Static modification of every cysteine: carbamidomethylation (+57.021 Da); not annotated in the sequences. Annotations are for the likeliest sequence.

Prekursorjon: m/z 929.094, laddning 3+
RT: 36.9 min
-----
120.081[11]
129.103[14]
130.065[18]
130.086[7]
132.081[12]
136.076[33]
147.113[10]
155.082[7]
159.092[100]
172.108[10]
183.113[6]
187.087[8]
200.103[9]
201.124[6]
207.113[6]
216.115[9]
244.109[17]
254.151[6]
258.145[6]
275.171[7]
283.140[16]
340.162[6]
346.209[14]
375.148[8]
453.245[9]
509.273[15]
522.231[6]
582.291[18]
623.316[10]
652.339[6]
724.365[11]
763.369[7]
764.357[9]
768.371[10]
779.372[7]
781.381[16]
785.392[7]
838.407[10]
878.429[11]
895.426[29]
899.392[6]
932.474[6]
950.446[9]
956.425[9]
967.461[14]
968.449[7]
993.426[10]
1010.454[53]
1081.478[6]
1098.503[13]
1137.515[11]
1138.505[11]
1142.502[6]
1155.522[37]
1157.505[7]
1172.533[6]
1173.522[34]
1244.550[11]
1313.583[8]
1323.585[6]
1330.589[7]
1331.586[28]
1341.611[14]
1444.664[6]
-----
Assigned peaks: imm W 159.092, y9 1010.454, b11 1155.522, y10 1173.522, imm Y 136.076, y8 895.426, y12 1331.586, PGQGLE internal 582.291, GW internal 244.109, b8 781.381, PGQ internal 283.140, y4 509.273, b9 967.461, y3 346.209, y1-H2O 129.103, b12 1341.611, b10 1098.503, b11-H2O 1137.515, y11 1244.550, y6 724.365, b11-NH3 1138.505, y7 838.407, y1 147.113, a2 172.108, y9-NH3 993.426, y5 623.316, GW-CO internal 216.115, b8-NH3 764.357, b2 200.103, PGQGL internal 453.245, b9-NH3 950.446, y12-H2O 1313.583, WMG internal 375.148, y2 275.171, b8-H2O 763.369, y1-NH3 130.086, PG internal 155.082, y2-NH3 258.145, b10-NH3 1081.478, y13 1444.664, b12-H2O 1323.585, b7 652.339, IS-H2O internal 183.113, b6-NH3 522.231, PGQG internal 340.162, IS internal 201.124
Best match: QAPGQGLEWMGWISAYN(deam)GNTNYAQK (very high, 99%)
Modified residues: deamidation on N17; Calculated monoisotopic mass: 2784.2602 Da; Bonds covered: 19 of 24; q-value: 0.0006; Protein match: Immunoglobulin heavy variable 1-18 (IGHV1-18, A0A0C4DH31); Position in protein: 58-82; Neutral mass: 2784.260 Da; Order not shown by the fragments: Q1-A2, P3-L7

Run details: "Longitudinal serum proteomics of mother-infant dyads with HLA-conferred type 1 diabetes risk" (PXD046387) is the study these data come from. Species of origin: Homo sapiens. Serum diluted in 8 M urea, reduced (DTT), alkylated (IAA), trypsin digested, SepPak desalted; 500 ng on EASY-nLC 1200 with 40 cm C18 column, Q Exactive HF, data-dependent top-15 HCD. Sample details: material: serum; clinical group: HLA-conferred type 1 diabetes risk. Proteins were cut into peptides with trypsin. Acquisition: HCD on Q Exactive HF.